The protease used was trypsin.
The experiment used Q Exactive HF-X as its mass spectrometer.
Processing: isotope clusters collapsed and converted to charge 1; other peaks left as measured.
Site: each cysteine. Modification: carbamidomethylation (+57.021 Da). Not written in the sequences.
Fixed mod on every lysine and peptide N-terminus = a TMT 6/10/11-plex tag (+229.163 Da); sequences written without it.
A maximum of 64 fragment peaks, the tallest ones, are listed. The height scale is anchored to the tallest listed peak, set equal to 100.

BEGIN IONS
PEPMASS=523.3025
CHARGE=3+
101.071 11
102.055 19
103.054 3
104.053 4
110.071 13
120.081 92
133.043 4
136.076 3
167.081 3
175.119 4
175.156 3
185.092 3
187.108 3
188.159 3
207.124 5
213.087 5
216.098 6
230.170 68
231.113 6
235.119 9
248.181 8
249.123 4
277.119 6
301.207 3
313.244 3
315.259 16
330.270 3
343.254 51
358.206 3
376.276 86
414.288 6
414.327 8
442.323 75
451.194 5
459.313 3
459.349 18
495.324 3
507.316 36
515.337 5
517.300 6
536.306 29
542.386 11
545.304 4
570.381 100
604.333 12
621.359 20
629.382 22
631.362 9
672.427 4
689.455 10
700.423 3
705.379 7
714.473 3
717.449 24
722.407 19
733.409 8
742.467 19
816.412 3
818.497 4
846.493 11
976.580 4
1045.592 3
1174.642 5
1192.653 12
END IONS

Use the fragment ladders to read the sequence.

Precursor m/z 523.3025, charge 3+, neutral mass 1566.886 Da.

Stepping through the y ions from the C-terminus, beginning from water plus a proton (19.018):
y1 376.276: +357.258 = K(+229.16)
y2 507.316: +131.040 = M
y3 621.359: +114.043 = N
y4 722.407: +101.048 = T
Subtract the last y ion from the whole peptide (MH+): 845.49 = a gap, not read here

Here is the b series, read from the N-terminus and starting from a proton (1.007):
b1 343.254: +342.247 = L/I with the terminal +229.16
b2 442.323: +99.069 = V
b3 570.381: +128.058 = Q
b4 717.449: +147.068 = F
b5 846.493: +129.044 = E

Peptide: LVQFETNMK | calculated mass: 1566.885 Da. Caveat: nothing in these steps tells L from I.

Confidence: confident, 99%
Peak labels:
ion	m/z
y1	376.276
y2	507.316
y3	621.359
y4	722.407
b1	343.254
b2	442.323
b3	570.381
b4	717.449
b5	846.493
y3-NH3	604.333
y4-NH3	705.379
b4-NH3	700.423
a1	315.259
a2	414.327
a3	542.386
a4	689.455
a5	818.497
prec-H2O³⁺	517.300
internal-TN	216.098
internal-FE-CO	249.123
internal-FE	277.119
immonium Q	101.071
immonium E	102.055
immonium M	104.053
immonium F	120.081
whole tag	230.170